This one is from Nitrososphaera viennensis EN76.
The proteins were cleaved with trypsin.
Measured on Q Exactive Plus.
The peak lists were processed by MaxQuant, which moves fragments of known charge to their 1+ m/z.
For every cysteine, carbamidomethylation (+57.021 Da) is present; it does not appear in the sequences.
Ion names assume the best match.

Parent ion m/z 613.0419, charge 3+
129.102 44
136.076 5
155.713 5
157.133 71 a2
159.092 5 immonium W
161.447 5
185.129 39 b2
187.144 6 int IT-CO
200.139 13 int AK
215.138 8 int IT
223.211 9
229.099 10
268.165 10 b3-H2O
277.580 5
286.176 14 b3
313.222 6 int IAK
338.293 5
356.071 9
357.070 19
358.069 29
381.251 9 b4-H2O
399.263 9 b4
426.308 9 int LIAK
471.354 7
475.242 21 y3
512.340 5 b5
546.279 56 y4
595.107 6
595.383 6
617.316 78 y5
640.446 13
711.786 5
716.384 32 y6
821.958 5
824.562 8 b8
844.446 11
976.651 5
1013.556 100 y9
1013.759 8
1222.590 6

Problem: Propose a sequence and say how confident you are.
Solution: AITLIAKIPSIVAAWNR - 0.99

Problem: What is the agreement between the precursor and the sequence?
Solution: Theoretical m/z = 613.0401, thus error = +2.9 ppm.

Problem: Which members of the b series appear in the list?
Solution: b2, b3, b4, b5 and b8.

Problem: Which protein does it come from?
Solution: Citrate synthase (gltA, A0A060HJQ2), residues 122 to 138.